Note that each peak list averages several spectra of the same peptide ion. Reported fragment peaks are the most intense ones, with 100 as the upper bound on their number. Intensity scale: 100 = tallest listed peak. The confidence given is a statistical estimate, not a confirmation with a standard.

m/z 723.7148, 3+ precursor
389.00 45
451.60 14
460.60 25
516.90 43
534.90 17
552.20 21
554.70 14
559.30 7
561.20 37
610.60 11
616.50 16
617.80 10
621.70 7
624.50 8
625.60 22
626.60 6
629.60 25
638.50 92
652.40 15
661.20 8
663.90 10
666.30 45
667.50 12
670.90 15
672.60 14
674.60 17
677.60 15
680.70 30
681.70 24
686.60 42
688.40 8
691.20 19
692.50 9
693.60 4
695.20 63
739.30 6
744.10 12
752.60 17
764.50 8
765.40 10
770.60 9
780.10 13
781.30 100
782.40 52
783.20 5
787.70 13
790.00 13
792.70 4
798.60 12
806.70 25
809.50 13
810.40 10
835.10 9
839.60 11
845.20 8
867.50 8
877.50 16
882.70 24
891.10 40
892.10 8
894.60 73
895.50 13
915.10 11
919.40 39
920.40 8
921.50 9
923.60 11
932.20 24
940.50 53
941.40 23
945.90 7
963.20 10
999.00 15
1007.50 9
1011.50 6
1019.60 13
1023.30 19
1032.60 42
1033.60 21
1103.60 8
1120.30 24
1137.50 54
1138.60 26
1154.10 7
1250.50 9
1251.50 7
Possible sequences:
- SIHIIQNLLNELDNYVDR - 0.99
Elemental formula: C95H153N27O31 | Matched intensity: 52% | Cleavages seen: 10 of 17
Fragment assignments:
y_3 389.00
b_9 2+ 516.90
y_4 552.20
b_11 2+ 638.50
y_5 666.30
b_6 692.50
b_6 13C 693.60
b_12 2+ 695.20
y_12 2+ 739.30
b_13 2+ 752.60
y_6 781.30
y_6 13C 782.40
b_14 2+ 809.50
b_15 2+ 891.10
y_7 894.60
y_7 13C 895.50
b_8 919.40
b_8 13C 920.40
b_16 2+ 940.50
y_8 1023.30
b_9 1032.60
b_9 13C 1033.60
y_9 1137.50
y_9 13C 1138.60
y_10 1250.50
y_10 13C 1251.50

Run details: The sample originates from Schizosaccharomyces pombe. Which fragmentation method? CID. Fragment masses are of low resolution, good to about 0.5 m/z.